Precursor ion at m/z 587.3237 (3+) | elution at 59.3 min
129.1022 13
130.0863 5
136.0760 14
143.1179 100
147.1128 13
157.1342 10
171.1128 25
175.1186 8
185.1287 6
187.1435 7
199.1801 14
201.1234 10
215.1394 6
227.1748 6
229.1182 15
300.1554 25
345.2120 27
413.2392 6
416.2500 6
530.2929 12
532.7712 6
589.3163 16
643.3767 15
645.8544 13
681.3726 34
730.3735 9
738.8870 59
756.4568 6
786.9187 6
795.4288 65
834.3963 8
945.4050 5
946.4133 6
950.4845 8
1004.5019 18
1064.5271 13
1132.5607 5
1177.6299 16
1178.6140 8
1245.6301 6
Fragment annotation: y(1) (147.1128), y(3) (345.2120), y(4) (416.2500), y(5) (530.2929), y(6) (643.3767), y(7) (756.4568), y(9) (950.4845), y(10) (1064.5271), y(10)^2+ (532.7712), y(11)^2+ (589.3163), y(12)^2+ (645.8544), y(13)^2+ (681.3726), y(14)^2+ (738.8870), y(15)^2+ (795.4288), b(2) (171.1128), b(10) (1004.5019), y(1)-H2O (129.1022), y(1)-NH3 (130.0863), y(14)-NH3^2+ (730.3735), y(15)-NH3^2+ (786.9187), a(2) (143.1179), internal-AI-CO (157.1342), internal-AI (185.1287), internal-II-CO (199.1801), internal-ID-CO (201.1234), internal-II (227.1748), internal-ID (229.1182), internal-IDA (300.1554), internal-IIDA (413.2392)
Likeliest peptide: GIIDAILNGDILNAPTK with a sodium ion in place of a proton (+21.982 Da); the site is not settled [fairly high]
Precursor neutral mass: 1758.949 Da

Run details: The protease here was trypsin.